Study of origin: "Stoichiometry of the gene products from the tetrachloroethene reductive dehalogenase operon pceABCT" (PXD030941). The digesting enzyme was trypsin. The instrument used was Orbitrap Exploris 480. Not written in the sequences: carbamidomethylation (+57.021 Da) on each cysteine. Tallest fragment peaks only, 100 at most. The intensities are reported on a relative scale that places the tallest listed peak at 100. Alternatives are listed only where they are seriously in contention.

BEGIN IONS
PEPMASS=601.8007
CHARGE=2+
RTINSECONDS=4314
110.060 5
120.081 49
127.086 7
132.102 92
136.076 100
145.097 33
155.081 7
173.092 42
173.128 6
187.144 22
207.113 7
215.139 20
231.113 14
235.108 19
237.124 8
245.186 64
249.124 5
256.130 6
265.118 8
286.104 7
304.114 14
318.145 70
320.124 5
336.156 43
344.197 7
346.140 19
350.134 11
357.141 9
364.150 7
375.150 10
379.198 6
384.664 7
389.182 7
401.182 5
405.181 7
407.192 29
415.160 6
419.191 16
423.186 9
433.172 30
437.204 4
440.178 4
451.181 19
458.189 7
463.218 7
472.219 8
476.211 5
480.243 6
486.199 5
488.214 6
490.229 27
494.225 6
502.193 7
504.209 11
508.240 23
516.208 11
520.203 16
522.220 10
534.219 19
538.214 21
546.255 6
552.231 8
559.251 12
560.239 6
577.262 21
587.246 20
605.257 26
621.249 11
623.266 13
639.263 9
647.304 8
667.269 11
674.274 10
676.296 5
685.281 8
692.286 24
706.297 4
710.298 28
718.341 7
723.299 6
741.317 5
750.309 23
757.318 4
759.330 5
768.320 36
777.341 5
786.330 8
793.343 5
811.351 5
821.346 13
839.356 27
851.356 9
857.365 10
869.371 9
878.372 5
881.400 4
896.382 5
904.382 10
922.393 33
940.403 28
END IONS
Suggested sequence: ATYATSDFTLL (prob. 0.99)
Modified residues: none; Formula: C55H83N11O19; Intensity explained: 61%; Backbone bonds with an ion: 8 of 10; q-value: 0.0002; Measured neutral mass: 1201.587 Da; Residues the ladder does not order: A1-T2, S6-D7
Identified fragments:
136.076: immonium Y
132.102: y1
318.145: b3-H2O
245.186: y2
120.081: immonium F
336.156: b3
173.092: b2
145.097: a2
407.192: b4
710.298: b7
940.403: b9-H2O
490.229: b5-H2O
839.356: b8-H2O
692.286: b7-H2O
508.240: b5
187.144: internal TL-CO
577.262: b6-H2O
215.139: internal TL
346.140: internal DFT-H2O
235.108: internal YA
451.181: internal TSDF
304.114: internal TSD
231.113: internal FT-H2O
350.134: internal SDF
375.150: internal ATSD
857.365: b8
423.186: internal YATS
265.118: internal TY
237.124: internal TY-CO
286.104: internal TSD-H2O
207.113: internal YA-CO
364.150: internal DFT
389.182: b4-H2O
155.081: b2-H2O
379.198: a4
480.243: a5
249.124: internal FT
437.204: internal TYAT